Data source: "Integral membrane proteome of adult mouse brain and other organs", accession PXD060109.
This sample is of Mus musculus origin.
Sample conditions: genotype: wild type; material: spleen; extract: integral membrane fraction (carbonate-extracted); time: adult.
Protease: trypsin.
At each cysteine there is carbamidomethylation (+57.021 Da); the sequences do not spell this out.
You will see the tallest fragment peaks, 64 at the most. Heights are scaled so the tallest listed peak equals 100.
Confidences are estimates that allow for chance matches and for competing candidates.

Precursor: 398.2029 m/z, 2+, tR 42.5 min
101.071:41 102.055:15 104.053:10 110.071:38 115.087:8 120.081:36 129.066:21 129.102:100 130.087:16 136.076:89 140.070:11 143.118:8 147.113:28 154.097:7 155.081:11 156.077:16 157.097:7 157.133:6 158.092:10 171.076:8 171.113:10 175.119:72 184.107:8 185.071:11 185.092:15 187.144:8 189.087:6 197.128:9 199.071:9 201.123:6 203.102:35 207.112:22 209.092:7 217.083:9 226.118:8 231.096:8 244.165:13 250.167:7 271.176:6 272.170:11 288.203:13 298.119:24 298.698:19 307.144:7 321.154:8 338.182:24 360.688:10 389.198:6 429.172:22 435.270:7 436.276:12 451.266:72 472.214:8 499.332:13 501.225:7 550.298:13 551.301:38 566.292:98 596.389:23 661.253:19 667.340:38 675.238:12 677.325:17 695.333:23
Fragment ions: y(1) +R 175.12, y(2) +Y 338.18, y(3) +L 451.27, y(4) +D 566.29, y(5) +T 667.34, b(2) +GA 129.07, y(1)-NH3 158.09, y(2)-NH3 321.15, y(6)-H2O^2 360.69, a(2) 101.07, precursor-H2O^2 389.20, imm(Y) 136.08
Sequence: GATDLYR (secure, 98%)
Mods: none; Calculated monoisotopic mass: 794.3923 Da; Precursor mass error: -1.3 ppm; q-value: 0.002; Protein match: Heparan sulfate 2-O-sulfotransferase 1 (Hs2st1, Q8R3H7); Position in protein: 274-280